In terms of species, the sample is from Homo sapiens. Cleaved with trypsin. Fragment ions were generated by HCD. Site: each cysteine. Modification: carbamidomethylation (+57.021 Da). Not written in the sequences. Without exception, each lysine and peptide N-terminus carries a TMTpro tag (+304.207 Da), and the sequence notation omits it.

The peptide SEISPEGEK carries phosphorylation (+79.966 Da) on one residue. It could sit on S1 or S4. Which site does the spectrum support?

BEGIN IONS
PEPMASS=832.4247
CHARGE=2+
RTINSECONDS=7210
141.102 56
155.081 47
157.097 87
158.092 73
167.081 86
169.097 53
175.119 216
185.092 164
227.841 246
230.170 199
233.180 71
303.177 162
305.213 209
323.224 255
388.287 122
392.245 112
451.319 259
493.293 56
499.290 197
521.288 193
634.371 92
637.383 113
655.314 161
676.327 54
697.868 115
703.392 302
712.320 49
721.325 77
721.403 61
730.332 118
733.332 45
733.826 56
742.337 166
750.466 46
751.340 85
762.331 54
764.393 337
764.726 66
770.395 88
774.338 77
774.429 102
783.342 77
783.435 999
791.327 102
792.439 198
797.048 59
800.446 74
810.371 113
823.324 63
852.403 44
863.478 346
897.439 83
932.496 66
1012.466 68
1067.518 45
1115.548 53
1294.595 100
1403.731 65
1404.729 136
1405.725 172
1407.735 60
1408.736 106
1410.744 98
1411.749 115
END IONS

The signal assigned to b1+ at 392.245, b2+ at 521.288 and b3+ at 634.371 is compatible with S4 and not with S1. The residue carrying it is S4: SEIS(ph)PEGEK.

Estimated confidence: 99%
Annotation:
305.213,intact tag
392.245,b1+
451.319,y1+
493.293,a2+
521.288,b2+
634.371,b3+
637.383,y3+
703.392,b4-H3PO4+
783.435,precursor-H3PO4++
800.446,b5-H3PO4+
863.478,y5+
932.496,y6-H3PO4+
1012.466,y6-H2O+
1115.548,b8-H3PO4+